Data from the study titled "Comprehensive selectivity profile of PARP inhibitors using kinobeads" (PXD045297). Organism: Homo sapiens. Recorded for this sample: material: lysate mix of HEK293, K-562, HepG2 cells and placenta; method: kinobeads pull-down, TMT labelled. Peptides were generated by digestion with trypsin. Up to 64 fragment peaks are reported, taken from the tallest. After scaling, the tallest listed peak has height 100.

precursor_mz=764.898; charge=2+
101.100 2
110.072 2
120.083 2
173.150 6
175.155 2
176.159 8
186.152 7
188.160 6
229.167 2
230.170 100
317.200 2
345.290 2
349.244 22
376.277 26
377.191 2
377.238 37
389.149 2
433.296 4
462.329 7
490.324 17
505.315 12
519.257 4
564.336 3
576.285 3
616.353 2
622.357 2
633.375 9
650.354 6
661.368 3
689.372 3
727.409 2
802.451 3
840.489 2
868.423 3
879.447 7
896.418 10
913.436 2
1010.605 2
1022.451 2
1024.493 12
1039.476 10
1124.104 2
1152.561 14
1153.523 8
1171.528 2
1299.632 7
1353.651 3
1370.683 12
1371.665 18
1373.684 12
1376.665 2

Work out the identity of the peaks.
y1 376.277; y2 505.315; y3 633.375; y5 879.447; y6 1039.476; y7 1152.561; b1 377.238; b2 490.324; b3 650.354; b5 896.418; b6 1024.493; b7 1153.523; y3-NH3 616.353; y6-NH3 1022.451; a1 349.244; a2 462.329; a3 622.357; a5 868.423; int LC[Carbamidomethyl]D 389.149; Imm-F 120.083; whole tag 230.170

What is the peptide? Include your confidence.
[TMT6plex]-FLC[Carbamidomethyl]DMQEK[TMT6plex]
Chance of being right: 0.99

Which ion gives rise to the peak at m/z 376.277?
The peak at m/z 376.277 is the ion y1, which here means the last residue (K), charge 1+.